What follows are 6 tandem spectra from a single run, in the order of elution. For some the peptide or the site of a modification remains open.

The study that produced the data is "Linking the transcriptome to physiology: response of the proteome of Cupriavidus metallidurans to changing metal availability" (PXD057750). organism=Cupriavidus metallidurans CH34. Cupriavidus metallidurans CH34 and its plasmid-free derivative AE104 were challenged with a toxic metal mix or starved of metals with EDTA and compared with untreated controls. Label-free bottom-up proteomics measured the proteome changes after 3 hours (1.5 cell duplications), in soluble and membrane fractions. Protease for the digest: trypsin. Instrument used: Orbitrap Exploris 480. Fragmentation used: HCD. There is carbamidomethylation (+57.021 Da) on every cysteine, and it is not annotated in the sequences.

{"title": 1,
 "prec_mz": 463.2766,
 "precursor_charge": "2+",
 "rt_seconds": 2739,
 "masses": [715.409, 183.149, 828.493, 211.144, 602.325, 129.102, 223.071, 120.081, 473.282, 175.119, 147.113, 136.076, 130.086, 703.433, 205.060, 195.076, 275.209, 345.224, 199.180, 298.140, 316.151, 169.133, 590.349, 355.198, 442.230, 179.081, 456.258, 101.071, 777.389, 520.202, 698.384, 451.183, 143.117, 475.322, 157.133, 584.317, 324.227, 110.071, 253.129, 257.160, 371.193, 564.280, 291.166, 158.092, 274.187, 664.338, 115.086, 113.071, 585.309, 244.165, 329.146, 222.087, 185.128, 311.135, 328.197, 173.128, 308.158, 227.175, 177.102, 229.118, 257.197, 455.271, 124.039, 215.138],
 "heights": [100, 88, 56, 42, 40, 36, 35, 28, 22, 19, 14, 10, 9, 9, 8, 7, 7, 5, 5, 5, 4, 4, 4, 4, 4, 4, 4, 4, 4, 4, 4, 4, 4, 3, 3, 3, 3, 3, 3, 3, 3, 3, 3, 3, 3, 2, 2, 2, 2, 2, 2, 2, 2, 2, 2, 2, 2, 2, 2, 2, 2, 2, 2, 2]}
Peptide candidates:
- PLLEQAVR (firm)
Modified residues: none; Protein's organism: Cupriavidus metallidurans; Residues whose order the peaks leave open: none
Fragment matches: y6 715.409 | a2 183.149 | y7 828.493 | b2 211.144 | y5 602.325 | y4 473.282 | y1 175.119 | y3 345.224 | internal LL-CO 199.180 | internal LEQA 442.230 | y4-NH3 456.258 | imm(Q) 101.071 | y6-NH3 698.384 | y5-H2O 584.317 | b3 324.227 | y2-NH3 257.160 | internal LEQ 371.193 | y1-NH3 158.092 | y2 274.187 | internal EQA 329.146 | internal EQA-H2O 311.135 | y3-NH3 328.197 | internal LL 227.175 | y4-H2O 455.271

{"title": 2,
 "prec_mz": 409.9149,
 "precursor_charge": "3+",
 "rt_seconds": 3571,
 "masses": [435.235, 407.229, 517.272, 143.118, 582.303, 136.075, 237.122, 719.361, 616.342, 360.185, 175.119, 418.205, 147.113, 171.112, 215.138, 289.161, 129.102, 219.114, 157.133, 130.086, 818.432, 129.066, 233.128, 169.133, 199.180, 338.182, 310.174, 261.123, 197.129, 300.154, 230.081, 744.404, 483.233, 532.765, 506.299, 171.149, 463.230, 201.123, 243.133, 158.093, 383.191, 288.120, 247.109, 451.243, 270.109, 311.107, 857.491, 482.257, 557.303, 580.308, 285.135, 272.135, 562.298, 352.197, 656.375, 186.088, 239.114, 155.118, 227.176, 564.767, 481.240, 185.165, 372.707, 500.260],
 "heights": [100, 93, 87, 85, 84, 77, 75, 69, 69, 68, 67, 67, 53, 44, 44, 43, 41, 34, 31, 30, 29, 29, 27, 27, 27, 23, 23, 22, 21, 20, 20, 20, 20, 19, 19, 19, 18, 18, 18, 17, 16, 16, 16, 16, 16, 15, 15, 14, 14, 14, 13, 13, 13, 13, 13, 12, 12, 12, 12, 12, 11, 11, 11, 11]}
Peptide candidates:
- AGIKLTHVPYK at M+1 (good)
- AGIKITHVPYK at M+1 (speculative)
The I/L forms fit the peaks equally well.
Modified residues: none; Residues whose order the peaks leave open: A1-G2, I3-K4, T6-H7
Fragment matches, assuming the first: y3 407.229 | imm(Y) 136.075 | y1 147.113 | y1-H2O 129.102 | y1-NH3 130.086 | b2 129.066 | y2 310.174 | y6 744.404 | y4 506.299 | y7 857.491 | y6++ 372.707

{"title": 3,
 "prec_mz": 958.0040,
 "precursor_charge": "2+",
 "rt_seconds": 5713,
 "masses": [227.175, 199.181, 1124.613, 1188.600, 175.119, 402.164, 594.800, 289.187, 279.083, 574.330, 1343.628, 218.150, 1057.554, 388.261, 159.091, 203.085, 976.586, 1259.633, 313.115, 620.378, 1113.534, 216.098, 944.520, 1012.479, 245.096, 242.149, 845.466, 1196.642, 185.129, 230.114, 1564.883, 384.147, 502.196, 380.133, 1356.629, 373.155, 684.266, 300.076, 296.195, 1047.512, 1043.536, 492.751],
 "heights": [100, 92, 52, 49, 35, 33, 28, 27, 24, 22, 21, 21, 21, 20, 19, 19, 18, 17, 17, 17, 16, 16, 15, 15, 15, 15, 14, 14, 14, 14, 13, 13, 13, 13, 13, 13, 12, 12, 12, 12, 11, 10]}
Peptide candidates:
- IIVN[Deamidated]SQAPM[Oxidation]QELWVAAK (fair)
- IIVNSQ[Deamidated]APM[Oxidation]QELWVAAK (speculative)
Protein's organism: Cupriavidus metallidurans
Fragment matches, assuming the first: b2 227.175 | a2 199.181 | y10-CH4SO 1124.613 | y10 1188.600 | internal N[Deamidated]SQA 402.164 | y10++ 594.800 | y3 289.187 | y5 574.330 | y2 218.150 | y4 388.261 | imm(W) 159.091 | y11 1259.633 | internal SQ 216.098 | y8 944.520 | internal PM[Oxidation] 245.096 | internal VAA 242.149 | internal PM[Oxidation]QE 502.196 | internal PM[Oxidation]Q 373.155

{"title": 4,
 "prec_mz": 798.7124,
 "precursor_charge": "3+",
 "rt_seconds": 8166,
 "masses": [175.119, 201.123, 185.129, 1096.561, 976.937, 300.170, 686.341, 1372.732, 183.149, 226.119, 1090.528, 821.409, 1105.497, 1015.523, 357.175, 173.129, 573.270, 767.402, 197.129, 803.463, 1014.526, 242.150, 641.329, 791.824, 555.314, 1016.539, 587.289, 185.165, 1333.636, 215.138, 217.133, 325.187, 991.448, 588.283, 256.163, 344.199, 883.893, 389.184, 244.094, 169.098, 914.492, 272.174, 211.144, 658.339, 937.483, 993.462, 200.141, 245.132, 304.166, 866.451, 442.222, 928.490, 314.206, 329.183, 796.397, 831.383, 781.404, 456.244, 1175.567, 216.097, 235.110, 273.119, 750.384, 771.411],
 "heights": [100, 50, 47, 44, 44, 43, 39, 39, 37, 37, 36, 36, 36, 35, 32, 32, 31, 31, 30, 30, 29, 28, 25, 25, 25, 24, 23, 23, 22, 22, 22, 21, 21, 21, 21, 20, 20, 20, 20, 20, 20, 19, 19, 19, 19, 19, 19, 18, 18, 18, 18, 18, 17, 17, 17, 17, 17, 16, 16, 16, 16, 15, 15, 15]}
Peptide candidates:
- AITGVWLAPEDEPGDAEALFDR + a sodium ion in place of a proton (+21.982 Da) (site open) (tentative)
Fragment matches: y1 175.119 | b2 185.129 | y17++ 976.937 | y10 1090.528 | y7 821.409 | y20++ 1105.497 | y14++ 791.824 | b4-H2O 325.187 | y16++ 883.893 | internal GDA 244.094 | y9 993.462 | b11 1175.567 | y2-NH3 273.119 | y6 750.384

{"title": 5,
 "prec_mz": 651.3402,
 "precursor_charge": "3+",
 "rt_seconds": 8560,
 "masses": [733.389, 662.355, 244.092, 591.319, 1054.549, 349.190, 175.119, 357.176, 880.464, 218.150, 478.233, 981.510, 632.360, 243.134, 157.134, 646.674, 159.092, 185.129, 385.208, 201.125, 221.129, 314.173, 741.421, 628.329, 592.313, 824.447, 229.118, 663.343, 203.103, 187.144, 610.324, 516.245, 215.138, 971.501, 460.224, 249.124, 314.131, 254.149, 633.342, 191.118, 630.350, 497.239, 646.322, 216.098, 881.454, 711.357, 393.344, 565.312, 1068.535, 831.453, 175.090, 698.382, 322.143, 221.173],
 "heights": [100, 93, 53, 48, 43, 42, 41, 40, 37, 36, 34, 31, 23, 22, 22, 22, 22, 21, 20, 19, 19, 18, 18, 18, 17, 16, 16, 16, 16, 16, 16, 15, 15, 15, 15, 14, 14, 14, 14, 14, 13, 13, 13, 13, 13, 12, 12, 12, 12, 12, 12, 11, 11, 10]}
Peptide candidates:
- IN[Deamidated]QIGTLTETFAAIEMAK (good)
Modified residues: deamidation on N2; Protein's organism: Cupriavidus metallidurans; Residues whose order the peaks leave open: I1-N2, I4-T6, T8-E9, A17-K18
Fragment matches: y7 733.389 | y6 662.355 | internal N[Deamidated]Q 244.092 | y5 591.319 | b10-H2O 1054.549 | y3 349.190 | b3 357.176 | y8 880.464 | y2 218.150 | y4 478.233 | y9 981.510 | internal IE 243.134 | internal AI-CO 157.134 | internal AI 185.129 | internal AAIE 385.208 | a2 201.125 | internal TF-CO 221.129 | internal AIE 314.173 | b7 741.421 | b6 628.329 | b8-H2O 824.447 | b2 229.118 | internal TL-CO 187.144 | b6-H2O 610.324 | internal TL 215.138 | b9 971.501 | y4-H2O 460.224 | internal TF 249.124 | internal N[Deamidated]Q-CO 216.098

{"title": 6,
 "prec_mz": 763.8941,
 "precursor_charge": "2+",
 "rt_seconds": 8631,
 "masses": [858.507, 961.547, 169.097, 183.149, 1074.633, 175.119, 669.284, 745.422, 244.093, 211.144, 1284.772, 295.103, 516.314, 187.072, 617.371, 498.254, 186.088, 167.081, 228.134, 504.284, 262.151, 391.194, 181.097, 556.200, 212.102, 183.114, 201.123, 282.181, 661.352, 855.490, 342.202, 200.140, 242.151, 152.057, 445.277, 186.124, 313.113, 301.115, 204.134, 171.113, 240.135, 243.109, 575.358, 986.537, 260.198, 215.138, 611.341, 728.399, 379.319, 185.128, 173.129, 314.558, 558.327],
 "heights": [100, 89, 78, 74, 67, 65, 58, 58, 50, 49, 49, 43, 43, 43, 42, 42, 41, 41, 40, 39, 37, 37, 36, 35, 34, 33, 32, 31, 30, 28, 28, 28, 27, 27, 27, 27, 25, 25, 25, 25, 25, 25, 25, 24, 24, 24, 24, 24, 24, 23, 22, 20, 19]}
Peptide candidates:
- GN[Ammonia-loss]TGENLLQLLESR (fair)
- GNTGEN[Ammonia-loss]LLQLLESR (speculative)
The doubt is over which residue is modified.
Fragment matches, assuming the first: y7 858.507 | y1 175.119 | b7 669.284 | y6 745.422 | b4-H2O 295.103 | y4 504.284 | y2 262.151 | y3 391.194 | b6 556.200 | b4 313.113 | internal GEN 301.115 | y6-NH3 728.399